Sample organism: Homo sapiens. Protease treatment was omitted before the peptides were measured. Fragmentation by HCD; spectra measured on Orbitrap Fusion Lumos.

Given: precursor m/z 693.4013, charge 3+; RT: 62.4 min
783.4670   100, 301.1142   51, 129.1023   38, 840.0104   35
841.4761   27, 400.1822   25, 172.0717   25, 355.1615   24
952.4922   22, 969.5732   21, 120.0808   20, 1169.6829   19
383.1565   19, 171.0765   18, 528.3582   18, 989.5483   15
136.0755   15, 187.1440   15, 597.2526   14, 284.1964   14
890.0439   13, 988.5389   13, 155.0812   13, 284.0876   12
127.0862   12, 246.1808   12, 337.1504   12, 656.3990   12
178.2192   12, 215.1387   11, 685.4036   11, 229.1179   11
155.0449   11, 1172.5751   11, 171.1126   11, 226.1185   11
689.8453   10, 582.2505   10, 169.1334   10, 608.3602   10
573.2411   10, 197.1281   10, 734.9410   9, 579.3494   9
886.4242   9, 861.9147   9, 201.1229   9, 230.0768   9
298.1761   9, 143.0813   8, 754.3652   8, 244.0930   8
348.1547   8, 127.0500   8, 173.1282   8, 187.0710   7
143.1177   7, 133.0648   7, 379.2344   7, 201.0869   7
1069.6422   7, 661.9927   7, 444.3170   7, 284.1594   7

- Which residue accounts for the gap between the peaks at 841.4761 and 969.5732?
  With a residue mass of 128.0950, lysine (K) matches the gap of 128.0971.

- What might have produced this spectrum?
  {"GNEVIPVTVTVKGQPDVVVK": "firm"}

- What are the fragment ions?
  129.1023 (y1-H2O), 155.0449 (b2-NH3), 169.1334 (internal PV-CO), 172.0717 (b2), 173.1282 (y3^2), 197.1281 (internal PV), 201.1229 (internal VT), 226.1185 (internal QP), 229.1179 (internal EV), 244.0930 (internal NE), 246.1808 (y2), 284.0876 (b3-NH3), 298.1761 (internal PVT), 301.1142 (b3), 383.1565 (b4-NH3), 400.1822 (b4), 444.3170 (y4), 656.3990 (y6), 685.4036 (y13^2), 734.9410 (y14^2), 783.4670 (y15^2), 840.0104 (y16^2), 841.4761 (y8), 969.5732 (y9), 1169.6829 (y11)

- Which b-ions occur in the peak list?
  b2, b3 and b4.

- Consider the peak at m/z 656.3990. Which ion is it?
  m/z 656.3990 = y6; the last 6 residues (PDVVVK), charge 1+.

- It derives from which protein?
  Acetyl-CoA acetyltransferase, mitochondrial (ACAT1, P24752), residues 232 to 251.